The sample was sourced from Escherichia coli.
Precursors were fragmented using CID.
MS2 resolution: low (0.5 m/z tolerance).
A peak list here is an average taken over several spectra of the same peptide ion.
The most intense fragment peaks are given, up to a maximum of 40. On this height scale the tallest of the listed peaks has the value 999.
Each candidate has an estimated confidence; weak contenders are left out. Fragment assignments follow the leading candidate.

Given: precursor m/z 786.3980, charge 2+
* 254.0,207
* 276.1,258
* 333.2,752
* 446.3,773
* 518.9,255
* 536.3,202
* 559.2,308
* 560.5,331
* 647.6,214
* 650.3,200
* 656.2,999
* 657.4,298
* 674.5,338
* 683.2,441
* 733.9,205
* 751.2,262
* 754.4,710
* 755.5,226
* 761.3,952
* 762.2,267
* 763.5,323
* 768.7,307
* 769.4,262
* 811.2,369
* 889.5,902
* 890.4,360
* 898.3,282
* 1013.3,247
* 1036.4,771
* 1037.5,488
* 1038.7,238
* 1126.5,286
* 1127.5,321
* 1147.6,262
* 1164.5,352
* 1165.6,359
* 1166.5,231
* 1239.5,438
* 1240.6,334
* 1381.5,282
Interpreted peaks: 276.1 [y2] | 333.2 [y3] | 446.3 [y4] | 559.2 [y5] | 674.5 [y6] | 761.3 [y7] | 889.5 [y8] | 1036.4 [y9] | 1164.5 [y10] | 656.2 [y11++] | 536.3 [b4] | 683.2 [b5] | 811.2 [b6] | 898.3 [b7] | 1013.3 [b8] | 1126.5 [b9] | 1239.5 [b10] | 1147.6 [y10-NH3] | 518.9 [y9++ or b4-NH3] | 762.2 [y7 M+1] | 890.4 [y8 M+1] | 1037.5 [y9 M+1] | 1240.6 [b10 M+1]
Assignment: FLM[Oxidation]QFQSDILGTR
ID confidence: 0.99
Mods: oxidation on M3
Formula: C70H110N18O21S
Monoisotopic mass: 1570.7814 Da
Backbone bonds with an ion: 10 of 12
Organism: Escherichia coli
Residues whose order the peaks leave open: F1-L2, T12-R13